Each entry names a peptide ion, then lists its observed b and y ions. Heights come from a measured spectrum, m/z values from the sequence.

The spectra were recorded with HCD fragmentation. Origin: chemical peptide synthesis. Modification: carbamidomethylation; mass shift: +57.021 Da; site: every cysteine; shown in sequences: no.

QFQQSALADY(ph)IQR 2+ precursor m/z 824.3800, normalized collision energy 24
175.119 6 y1
276.134 16 b2
303.178 6 y2
404.193 27 b3
416.262 6 y3
532.251 13 b4
619.283 6 b5
659.291 8 y4
686.816 22 y11++
690.321 6 b6
774.318 43 y5
803.405 7 b7
845.355 100 y6
958.439 61 y7
1029.476 47 y8
1116.509 68 y9
1244.567 7 y10

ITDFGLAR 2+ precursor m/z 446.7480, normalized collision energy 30
175.119 8 y1
215.139 17 b2
246.156 3 y2
330.166 5 b3
359.240 3 y3
416.262 27 y4
563.330 58 y5
678.357 100 y6
779.405 94 y7

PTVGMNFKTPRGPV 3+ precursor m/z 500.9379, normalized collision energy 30
118.086 2 y1
199.108 21 b2
215.139 6 y2
263.161 2 y5++
272.160 2 y3
298.176 2 b3
355.198 4 b4
377.732 4 y7++
428.262 2 y4
451.266 3 y8++
486.238 3 b5
488.750 2 b9++
508.288 9 y9++
525.314 41 y5
573.808 6 y10++
600.281 6 b6
602.319 54 y11++
626.362 51 y6
643.837 4 b12++
651.853 80 y12++
702.377 100 y13++
747.349 3 b7
754.457 20 y7
875.444 1 b8
901.525 9 y8
1015.568 6 y9
1203.630 4 y11

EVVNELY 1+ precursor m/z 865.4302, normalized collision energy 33
182.081 18 y1
229.118 100 b2
295.165 29 y2
328.187 30 b3
442.230 55 b4
571.272 79 b5

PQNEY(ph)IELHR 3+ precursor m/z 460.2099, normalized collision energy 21
156.593 6 y2++
175.119 22 y1
213.135 26 y3++
226.119 25 b2
277.656 13 y4++
312.178 35 y2
334.198 15 y5++
425.262 69 y3
455.713 16 y6++
469.204 30 b4
520.234 13 y7++
554.305 73 y4
577.255 87 y8++
602.755 14 b9++
641.285 33 y9++
667.389 13 y5
712.234 100 b5
825.318 33 b6
954.360 33 b7

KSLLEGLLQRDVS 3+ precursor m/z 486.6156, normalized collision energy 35
106.050 34 y1
205.118 2 y2
216.134 4 b2
286.176 4 b5++
302.656 1 y5++
314.687 2 b6++
329.218 9 b3
359.198 8 y6++
442.302 17 b4
476.246 22 y4
569.851 2 b10++
571.345 9 b5
604.305 100 y5
627.364 58 b11++
628.366 69 b6
676.898 4 b12++
717.389 68 y6
741.451 47 b7
830.473 2 y7
854.535 3 b8
887.495 6 y8